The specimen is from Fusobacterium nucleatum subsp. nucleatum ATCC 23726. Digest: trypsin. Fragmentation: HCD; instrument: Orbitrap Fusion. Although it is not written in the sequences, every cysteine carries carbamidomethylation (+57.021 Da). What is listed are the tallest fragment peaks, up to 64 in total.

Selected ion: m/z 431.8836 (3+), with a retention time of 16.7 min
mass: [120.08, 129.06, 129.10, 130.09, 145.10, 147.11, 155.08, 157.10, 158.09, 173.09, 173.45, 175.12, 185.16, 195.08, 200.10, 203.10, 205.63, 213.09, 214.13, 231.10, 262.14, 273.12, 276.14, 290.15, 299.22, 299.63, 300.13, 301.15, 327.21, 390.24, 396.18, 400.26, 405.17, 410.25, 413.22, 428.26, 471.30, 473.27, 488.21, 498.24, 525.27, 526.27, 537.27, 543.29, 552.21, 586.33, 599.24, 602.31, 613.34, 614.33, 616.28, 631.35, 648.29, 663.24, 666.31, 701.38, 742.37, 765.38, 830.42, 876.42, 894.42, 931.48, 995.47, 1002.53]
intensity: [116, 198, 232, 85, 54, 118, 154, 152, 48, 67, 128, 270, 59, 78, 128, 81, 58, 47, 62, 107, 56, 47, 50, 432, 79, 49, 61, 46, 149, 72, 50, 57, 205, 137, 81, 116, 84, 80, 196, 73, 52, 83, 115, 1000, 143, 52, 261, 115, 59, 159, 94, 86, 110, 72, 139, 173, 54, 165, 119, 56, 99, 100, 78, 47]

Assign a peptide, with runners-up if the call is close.
VGAATEVEM[Oxidation]KDK
Estimated probability: 0.99
Other candidates: none found

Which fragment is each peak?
[(129.10, "a2"), (130.09, "y1-17"), (147.11, "y1"), (157.10, "b2"), (262.14, "y2"), (390.24, "y3"), (473.27, "y4-64"), (498.24, "y8^2+"), (537.27, "y4"), (648.29, "y5-18"), (666.31, "y5"), (701.38, "y6-64"), (765.38, "y6"), (830.42, "y7-64"), (876.42, "y7-18"), (894.42, "y7"), (931.48, "y8-64"), (995.47, "y8")]
Likely interfering peptide: RGLTDAQM[Oxidation]DDR, charge 3, m/z 431.87; its peaks: y1 175.12, b2 214.13, y2 290.15, b3 327.21, y3 405.17, b4 428.26, b5 543.29, y4 552.21